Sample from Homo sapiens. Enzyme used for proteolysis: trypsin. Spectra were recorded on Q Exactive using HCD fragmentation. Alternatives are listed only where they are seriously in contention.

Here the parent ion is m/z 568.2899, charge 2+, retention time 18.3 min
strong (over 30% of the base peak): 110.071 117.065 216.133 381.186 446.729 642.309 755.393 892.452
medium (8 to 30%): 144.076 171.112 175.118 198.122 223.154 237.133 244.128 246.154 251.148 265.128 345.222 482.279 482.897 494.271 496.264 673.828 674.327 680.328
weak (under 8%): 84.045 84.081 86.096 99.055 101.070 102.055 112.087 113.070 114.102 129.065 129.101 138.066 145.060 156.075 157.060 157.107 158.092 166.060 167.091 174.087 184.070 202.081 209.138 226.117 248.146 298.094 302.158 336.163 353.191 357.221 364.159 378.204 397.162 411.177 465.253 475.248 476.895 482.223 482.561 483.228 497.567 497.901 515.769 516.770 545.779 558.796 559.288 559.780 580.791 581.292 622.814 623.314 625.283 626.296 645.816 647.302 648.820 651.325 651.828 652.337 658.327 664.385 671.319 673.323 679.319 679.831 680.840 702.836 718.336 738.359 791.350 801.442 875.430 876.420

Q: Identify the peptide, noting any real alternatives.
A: [+57.0215]-SVHIC[+57.0215]HVAR, 0.85 / anything else, 0.15

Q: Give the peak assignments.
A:
  175.12 y_1+
  246.15 y_2+
  345.22 y_3+
  482.28 y_4+
  642.31 y_5+
  755.39 y_6+
  378.20 y_6++
  892.45 y_7+
  446.73 y_7++
  496.26 y_8++
  145.06 b_1+
  244.13 b_2+
  381.19 b_3+
  494.27 b_4+
  791.35 b_6+
  157.11 y_1-H2O+
  158.09 y_1-NH3+
  465.25 y_4-NH3+
  625.28 y_5-NH3+
  875.43 y_7-NH3+
  226.12 b_2-H2O+
  117.07 a_1+
  216.13 a_2+
  353.19 a_3+
  559.29 parent-H2O++
  559.78 parent-NH3++
  171.11 int VA
  209.14 int VH-CO
  223.15 int HI-CO
  237.13 int VH
  251.15 int HI
  298.09 int C[+57.0215]H
  397.16 int C[+57.0215]HV
  411.18 int HIC[+57.0215]
  86.10 imm(L/I)
  110.07 imm(H)
  112.09 imm(R-NH3)